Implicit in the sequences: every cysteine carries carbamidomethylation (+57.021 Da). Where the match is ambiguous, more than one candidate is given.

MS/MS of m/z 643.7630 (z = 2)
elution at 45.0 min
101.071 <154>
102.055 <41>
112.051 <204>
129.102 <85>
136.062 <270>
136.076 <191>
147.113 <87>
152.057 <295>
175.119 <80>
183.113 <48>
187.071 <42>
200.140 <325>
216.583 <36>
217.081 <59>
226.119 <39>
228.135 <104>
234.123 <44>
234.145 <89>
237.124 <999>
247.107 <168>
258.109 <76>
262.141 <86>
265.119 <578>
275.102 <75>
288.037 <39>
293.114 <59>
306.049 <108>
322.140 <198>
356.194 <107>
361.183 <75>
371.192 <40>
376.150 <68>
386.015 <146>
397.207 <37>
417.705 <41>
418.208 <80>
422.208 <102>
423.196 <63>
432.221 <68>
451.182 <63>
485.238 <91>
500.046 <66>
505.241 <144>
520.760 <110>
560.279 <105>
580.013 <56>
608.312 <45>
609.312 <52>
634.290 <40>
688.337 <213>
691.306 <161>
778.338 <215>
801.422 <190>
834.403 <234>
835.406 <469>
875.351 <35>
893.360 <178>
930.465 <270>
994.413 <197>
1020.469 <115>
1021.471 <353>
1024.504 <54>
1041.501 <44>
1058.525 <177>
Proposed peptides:
* EYTDSGEGWDK: 0.99
Molecular formula: C55H75N13O23
Explained intensity: 25%
Source protein: Uncharacterized protein (1810009N02Rik, Q9D927)
Residues: 161-171
Residues whose order the peaks leave open: E1-Y2, G8-W9
Peak annotations:
ion	m/z
a2	265.119
y7	778.338
y9	994.413
immonium Y	136.076
y8	893.360
y6	691.306
y4	505.241
y1	147.113
y2	262.141
y1-H2O	129.102
b2-H2O	275.102
b3-H2O	376.150
b2	293.114
a1	102.055
y5	634.290
y8-H2O	875.351

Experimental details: Sample source (organism): Mus musculus. Proteolysis was carried out with trypsin. Instrument and fragmentation method: Q Exactive HF-X, HCD.